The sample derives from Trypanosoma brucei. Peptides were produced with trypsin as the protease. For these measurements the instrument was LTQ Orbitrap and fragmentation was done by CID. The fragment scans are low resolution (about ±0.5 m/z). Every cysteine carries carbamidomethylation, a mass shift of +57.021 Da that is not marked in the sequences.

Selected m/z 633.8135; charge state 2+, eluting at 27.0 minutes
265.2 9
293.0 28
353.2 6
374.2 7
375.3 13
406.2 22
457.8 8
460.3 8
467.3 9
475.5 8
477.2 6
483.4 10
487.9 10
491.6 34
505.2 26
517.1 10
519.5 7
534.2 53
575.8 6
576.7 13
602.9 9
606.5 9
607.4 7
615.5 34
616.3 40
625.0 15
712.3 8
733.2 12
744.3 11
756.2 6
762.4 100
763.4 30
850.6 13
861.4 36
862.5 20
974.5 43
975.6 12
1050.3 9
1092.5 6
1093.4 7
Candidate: YELVEVCAQR (prob. 99%)
Modified residues: only the fixed ones | Precursor error: +4.0 ppm | Explained intensity: 69% | Backbone bonds with an ion: 6 of 9 | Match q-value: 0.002 | Neutral mass: 1265.612 Da
Assigned peaks: y6 (762.4); y4 (534.2); y8 (974.5); b5-18 or y5-17 (616.3); y7 (861.4); y6 M+1 (763.4); b2 (293.0); b4 (505.2); b3 (406.2); y7 M+1 (862.5); prec-18^2+ (625.0); b6 (733.2); y8 M+1 (975.6); y6-18 (744.3); y4-17 (517.1); y8^2+ (487.9); a2 (265.2); y3 (374.2); b9 (1092.5); a4 (477.2)